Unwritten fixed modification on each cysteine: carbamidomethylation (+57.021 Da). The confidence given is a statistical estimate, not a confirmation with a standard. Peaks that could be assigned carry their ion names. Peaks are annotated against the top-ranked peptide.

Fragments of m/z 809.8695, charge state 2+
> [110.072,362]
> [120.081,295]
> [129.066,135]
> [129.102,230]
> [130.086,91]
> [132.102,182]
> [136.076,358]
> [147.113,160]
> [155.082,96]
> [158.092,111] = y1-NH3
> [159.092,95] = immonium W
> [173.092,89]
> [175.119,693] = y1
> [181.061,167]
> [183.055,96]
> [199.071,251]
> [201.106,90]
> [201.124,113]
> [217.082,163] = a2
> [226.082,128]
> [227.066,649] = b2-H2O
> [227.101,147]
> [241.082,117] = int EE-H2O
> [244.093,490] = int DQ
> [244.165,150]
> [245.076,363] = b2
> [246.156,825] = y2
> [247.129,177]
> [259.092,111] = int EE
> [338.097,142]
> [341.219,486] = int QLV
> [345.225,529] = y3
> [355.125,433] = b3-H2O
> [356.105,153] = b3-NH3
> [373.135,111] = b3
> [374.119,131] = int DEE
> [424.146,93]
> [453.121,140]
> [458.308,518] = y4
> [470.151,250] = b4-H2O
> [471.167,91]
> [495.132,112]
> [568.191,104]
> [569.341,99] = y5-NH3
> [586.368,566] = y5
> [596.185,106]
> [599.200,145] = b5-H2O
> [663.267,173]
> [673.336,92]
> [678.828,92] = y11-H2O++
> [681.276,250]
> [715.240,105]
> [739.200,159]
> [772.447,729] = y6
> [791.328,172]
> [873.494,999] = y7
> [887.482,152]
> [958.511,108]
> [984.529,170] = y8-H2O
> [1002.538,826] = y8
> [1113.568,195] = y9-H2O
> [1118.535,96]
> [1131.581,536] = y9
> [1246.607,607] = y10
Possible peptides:
- EDQDEETWQLVAR (confidence 99%)
Matched intensity: 67%; Cleavages seen: 11 of 12; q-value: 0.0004; Residues the ladder does not order: E1-D2

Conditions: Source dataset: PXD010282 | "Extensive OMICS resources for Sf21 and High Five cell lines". Species in the dataset: Spodoptera frugiperda and Trichoplusia ni. Digestion was done with trypsin. The peak lists were processed by MaxQuant, which moves fragments of known charge to their 1+ m/z.